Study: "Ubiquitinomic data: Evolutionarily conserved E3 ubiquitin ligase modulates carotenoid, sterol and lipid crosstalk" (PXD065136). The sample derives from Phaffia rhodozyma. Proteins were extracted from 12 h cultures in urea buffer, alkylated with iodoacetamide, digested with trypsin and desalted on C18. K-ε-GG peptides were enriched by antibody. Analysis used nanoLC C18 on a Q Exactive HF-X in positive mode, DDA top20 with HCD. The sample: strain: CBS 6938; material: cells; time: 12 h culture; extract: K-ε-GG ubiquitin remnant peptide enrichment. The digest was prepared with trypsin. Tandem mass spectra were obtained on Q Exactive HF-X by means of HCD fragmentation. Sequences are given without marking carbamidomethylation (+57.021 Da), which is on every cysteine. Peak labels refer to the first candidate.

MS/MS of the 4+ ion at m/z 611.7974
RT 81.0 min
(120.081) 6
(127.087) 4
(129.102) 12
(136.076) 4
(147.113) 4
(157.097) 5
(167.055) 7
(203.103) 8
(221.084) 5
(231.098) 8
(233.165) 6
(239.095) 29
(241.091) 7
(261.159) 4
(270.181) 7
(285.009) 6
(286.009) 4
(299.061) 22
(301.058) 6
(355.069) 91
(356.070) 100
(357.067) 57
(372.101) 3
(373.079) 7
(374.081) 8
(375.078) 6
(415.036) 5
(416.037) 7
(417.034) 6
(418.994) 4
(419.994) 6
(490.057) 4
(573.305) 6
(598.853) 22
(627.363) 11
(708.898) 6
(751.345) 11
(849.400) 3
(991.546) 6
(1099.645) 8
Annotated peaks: imm F (120.081), y12(2+) (751.345), y14(2+) (849.400)
Best hit: SSPFLTNPVFNTHHSETEMLR 0.60; or none of these 0.40